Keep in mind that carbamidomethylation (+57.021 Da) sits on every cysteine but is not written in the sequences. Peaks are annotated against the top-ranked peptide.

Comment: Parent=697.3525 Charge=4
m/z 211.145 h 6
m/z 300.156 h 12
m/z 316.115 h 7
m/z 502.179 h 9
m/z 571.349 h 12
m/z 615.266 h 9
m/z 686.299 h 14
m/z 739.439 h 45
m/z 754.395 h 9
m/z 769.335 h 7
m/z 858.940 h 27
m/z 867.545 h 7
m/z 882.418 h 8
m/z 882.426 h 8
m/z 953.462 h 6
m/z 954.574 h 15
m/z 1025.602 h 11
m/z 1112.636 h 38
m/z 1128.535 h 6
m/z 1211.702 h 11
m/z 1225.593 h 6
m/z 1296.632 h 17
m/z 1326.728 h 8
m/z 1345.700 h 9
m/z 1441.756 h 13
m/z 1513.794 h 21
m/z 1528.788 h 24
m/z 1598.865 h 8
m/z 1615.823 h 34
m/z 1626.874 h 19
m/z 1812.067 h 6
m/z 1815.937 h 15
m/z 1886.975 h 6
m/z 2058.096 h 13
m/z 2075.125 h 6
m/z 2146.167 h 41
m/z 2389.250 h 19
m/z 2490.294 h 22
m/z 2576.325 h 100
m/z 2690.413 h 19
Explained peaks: y5 = 571.349, y7 = 739.439, y10 = 1025.602, y11 = 1112.636, y12 = 1211.702, y13 = 1326.728, y14 = 1441.756, y15 = 1528.788, y16 = 1615.823, y17^2+ = 858.940, y18 = 1815.937, y19 = 1886.975, b3 = 300.156, b6 = 615.266, b7 = 686.299, b9-H2O = 882.418, b10-H2O = 953.462, int(DAE) = 316.115
ID: ALDAEDAITAVTSSDDVSASKPAPDLVK (confidence 99%)
PTMs: none
Theoretical neutral mass: 2785.3869 Da
Precursor error: -2.2 ppm
Share of listed intensity explained: 45%
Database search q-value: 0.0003
Protein match: Phosphoglycolate phosphatase (gph1, A0ABY3YVZ8)
Precursor neutral mass: 2785.381 Da
Stretches of unproven order: A1-D3, A4-D6, I8-T9, A19-K21, P22-A23, P24-K28

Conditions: The sample was obtained from Streptomyces rimosus subsp. rimosus. Sample conditions: material: cells. For digestion, trypsin was used. The spectra were recorded on Q Exactive HF. Fragment m/z values are singly charged equivalents where a charge could be assigned, and as recorded otherwise.